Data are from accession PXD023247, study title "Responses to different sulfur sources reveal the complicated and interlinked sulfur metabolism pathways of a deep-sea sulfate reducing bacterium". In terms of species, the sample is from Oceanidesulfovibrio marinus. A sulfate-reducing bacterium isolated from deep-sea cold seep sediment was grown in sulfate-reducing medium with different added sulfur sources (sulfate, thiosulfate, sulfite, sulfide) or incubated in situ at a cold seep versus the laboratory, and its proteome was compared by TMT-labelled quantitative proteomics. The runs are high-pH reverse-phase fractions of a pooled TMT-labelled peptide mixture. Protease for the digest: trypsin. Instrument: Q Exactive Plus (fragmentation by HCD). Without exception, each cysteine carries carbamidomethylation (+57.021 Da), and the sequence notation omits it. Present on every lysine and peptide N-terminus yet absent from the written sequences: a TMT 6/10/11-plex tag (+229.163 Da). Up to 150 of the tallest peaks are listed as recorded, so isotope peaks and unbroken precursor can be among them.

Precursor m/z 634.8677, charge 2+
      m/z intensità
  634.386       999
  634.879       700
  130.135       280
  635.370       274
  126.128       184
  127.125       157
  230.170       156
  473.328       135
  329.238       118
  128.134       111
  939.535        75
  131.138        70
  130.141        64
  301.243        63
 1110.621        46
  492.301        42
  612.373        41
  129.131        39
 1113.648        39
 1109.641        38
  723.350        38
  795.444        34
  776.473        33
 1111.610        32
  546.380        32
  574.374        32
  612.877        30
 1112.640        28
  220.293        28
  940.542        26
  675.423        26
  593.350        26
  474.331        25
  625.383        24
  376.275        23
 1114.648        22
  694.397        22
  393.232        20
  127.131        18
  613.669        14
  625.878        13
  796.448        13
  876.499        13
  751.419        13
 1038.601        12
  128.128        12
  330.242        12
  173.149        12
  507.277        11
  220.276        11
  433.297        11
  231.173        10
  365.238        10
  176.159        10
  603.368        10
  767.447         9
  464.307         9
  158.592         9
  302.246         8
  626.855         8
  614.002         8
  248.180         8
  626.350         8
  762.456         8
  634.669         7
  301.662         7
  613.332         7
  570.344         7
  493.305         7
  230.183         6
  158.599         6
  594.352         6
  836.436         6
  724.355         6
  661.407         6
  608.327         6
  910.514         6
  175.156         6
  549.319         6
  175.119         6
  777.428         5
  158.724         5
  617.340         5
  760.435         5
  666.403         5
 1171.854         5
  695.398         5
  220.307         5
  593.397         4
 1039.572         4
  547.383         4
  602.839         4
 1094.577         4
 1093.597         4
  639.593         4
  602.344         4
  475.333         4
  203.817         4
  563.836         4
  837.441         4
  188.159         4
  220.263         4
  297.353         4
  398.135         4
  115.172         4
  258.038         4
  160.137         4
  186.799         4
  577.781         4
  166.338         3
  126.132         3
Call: YNTDIGK
Match confidence: 90%
Mods: only the fixed ones; Molecular formula: C51[13C]8H95N11[15N]2O17; Precursor mass error: +2.4 ppm; Matched intensity: 28%; Bond coverage: 6 of 6; Neutral mass: 1267.721 Da; Order not shown by the fragments: none
Annotated peaks: 126.128 reporter ion, 126.132 reporter ion, 127.125 reporter ion, 127.131 reporter ion, 128.128 reporter ion, 128.134 reporter ion, 129.131 reporter ion, 130.135 reporter ion, 130.141 reporter ion, 131.138 reporter ion, 230.170 cleaved tag, 231.173 cleaved tag 13C, 365.238 a1, 376.275 y1, 393.232 b1, 433.297 y2, 507.277 b2, 546.380 y3, 547.383 y3 13C, 608.327 b3, 626.350 parent-NH3^2+, 626.855 parent-NH3^2+ 13C, 661.407 y4, 723.350 b4, 724.355 b4 13C, 762.456 y5, 836.436 b5, 837.441 b5 13C, 876.499 y6
Probable co-eluting peptide: VYTTTPK [z=2] - 473.328 y2, 492.301 b2, 574.374 y3, 593.350 b3, 675.423 y4, 694.397 b4, 776.473 y5, 795.444 b5, 939.535 y6